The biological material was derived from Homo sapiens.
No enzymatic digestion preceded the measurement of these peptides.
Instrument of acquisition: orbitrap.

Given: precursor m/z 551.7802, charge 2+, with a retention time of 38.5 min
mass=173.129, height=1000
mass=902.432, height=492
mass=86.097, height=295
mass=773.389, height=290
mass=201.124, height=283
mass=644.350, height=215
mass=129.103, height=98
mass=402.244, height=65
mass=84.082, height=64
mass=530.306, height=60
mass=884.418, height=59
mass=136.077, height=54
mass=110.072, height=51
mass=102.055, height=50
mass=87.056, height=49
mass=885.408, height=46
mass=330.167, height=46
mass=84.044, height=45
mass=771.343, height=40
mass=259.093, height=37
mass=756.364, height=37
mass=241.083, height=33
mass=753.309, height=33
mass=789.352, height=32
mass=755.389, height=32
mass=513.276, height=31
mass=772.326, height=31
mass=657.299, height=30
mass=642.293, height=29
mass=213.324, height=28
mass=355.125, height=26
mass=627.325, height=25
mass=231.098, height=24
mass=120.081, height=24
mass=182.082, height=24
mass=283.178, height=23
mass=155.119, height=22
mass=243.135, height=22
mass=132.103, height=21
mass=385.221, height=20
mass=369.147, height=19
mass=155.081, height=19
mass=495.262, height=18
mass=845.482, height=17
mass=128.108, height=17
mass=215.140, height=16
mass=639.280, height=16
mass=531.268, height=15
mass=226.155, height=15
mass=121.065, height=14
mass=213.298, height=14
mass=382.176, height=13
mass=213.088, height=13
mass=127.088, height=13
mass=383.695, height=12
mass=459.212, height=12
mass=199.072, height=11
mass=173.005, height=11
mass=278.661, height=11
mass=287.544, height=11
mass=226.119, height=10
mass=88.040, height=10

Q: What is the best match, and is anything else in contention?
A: SLEENQRNL (high)

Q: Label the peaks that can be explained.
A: 84.04 is E-H2O immonium | 86.10 is L/I immonium | 87.06 is N immonium | 102.06 is E immonium | 132.10 is y1 | 173.13 is a2 | 201.12 is b2 | 215.14 is int. LE-CO | 231.10 is int. EE-CO | 241.08 is int. EE-H2O | 243.14 is int. LE | 259.09 is int. EE | 330.17 is b3 | 385.22 is y3-NH3 | 402.24 is y3 | 459.21 is b4 | 513.28 is y4-NH3 | 530.31 is y4 | 627.33 is y5-NH3 | 644.35 is y5 | 755.39 is y6-H2O | 756.36 is y6-NH3 | 773.39 is y6 | 884.42 is y7-H2O | 885.41 is y7-NH3 | 902.43 is y7